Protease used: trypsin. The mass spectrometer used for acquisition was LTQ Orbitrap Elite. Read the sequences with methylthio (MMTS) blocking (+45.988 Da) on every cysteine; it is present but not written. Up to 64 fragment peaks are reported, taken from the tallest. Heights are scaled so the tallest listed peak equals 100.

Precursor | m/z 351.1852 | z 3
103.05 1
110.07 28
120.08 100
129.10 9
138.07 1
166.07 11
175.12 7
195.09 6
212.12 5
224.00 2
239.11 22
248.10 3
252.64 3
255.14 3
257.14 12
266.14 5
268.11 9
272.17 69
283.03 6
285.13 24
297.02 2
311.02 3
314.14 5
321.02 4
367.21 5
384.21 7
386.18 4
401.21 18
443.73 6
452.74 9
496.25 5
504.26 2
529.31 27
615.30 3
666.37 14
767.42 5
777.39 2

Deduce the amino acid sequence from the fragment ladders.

The uncharged mass of the precursor at m/z 351.1852 (3+) is 1050.534 Da.

Start at 19.018 (water plus a proton) and follow the y series from the C-terminus:
y1 175.12: +156.10 = R
y2 272.17: +97.05 = P
y3 401.21: +129.04 = E
y4 529.31: +128.10 = K
y5 666.37: +137.06 = H
y6 767.42: +101.05 = T
Beyond the last y ion, up to the whole peptide (MH+): 284.12 = possibly F + H (order not shown)

b ladder as read from the N-terminus, with a proton (1.007) as the base:
b2 285.13: +284.12 = possibly F + H (order not shown)
b3 386.18: +101.05 = T

What the steps support is [gap 284.12]THKEPR; they leave the rest open.

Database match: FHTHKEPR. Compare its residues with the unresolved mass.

The gap of 284.12 is FH, calculated 284.127.
Total: 1050.536 Da calculated, 1050.534 Da from the precursor.

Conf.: almost certain
Fragment ions:
110.07  imm(H)
120.08  imm(F)
175.12  y1
239.11  int HT
255.14  y2-NH3
257.14  a2
272.17  y2
285.13  b2
367.21  int THK
384.21  y6(2+)
386.18  b3
401.21  y3
443.73  y7-H2O(2+)
452.74  y7(2+)
496.25  int THKE
529.31  y4
666.37  y5
767.42  y6